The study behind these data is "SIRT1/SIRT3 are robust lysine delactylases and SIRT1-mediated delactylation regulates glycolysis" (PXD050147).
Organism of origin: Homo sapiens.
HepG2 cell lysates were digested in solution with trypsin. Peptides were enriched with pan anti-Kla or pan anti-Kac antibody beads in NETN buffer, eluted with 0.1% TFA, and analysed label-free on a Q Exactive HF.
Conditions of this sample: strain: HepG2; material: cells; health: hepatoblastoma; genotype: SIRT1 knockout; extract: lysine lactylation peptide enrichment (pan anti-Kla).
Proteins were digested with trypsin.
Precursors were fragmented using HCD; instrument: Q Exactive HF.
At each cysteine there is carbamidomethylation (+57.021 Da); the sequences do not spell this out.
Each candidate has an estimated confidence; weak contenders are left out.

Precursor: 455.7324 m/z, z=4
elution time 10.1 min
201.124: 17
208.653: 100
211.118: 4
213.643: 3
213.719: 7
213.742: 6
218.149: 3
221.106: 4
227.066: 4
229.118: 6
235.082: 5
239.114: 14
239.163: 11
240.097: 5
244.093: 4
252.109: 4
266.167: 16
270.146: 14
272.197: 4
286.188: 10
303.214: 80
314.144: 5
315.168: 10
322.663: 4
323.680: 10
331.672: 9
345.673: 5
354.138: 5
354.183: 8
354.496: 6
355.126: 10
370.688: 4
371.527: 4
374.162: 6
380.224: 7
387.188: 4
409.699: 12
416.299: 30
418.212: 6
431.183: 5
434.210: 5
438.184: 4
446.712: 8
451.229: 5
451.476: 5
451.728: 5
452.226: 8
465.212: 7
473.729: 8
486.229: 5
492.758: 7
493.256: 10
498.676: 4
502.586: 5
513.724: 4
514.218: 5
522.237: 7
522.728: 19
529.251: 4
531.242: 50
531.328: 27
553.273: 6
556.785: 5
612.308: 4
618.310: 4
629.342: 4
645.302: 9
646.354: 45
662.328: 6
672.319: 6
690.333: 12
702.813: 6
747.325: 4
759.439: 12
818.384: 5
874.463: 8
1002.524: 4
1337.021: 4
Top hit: K(lac)NHTHQQDIDDLKR
Confidence in the match: fairly confident, 90%
Lower-ranked matches: none found
Modified residues: lactylation on K1; Elemental formula: C75H122N26O27; Calculated mass: 1818.8973 Da; Precursor error: +1.8 ppm; Intensity explained: 76%; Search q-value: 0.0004; Source protein: Protein max (MAX, P61244); Location: 77-90; Organism: Homo sapiens; Order not fixed by the main ion series: K1-N2, K13-R14
Marked peaks: 201.12 int DI-CO | 208.65 y3 2+ | 211.12 int HT-CO | 229.12 int DI | 239.11 int HT | 244.09 int QD | 252.11 int NH | 266.17 y4 2+ | 286.19 y2-NH3 | 303.21 y2 | 315.17 b2 | 323.68 y5 2+ | 345.67 b5 2+ | 354.50 b8 3+ | 380.22 y6 2+ | 409.70 b6 2+ | 416.30 y3 | 434.21 b3-H2O | 451.23 precursor-H2O 4+ | 451.48 precursor-NH3 4+ | 451.73 precursor-NH3 4+ iso1 | 452.23 b3 | 465.21 b7-NH3 2+ | 473.73 b7 2+ | 492.76 y8-H2O 2+ | 493.26 y8-NH3 2+ | 502.59 y12 3+ | 522.24 b8-H2O 2+ | 522.73 b8-NH3 2+ | 531.24 b8 2+ | 531.33 y4 | 553.27 b4 | 556.79 y9-H2O 2+ | 645.30 b10 2+ | 646.35 y5 | 672.32 b5-H2O | 690.33 b5 | 702.81 b11 2+ | 759.44 y6 | 818.38 b6 | 874.46 y7 | 1002.52 y8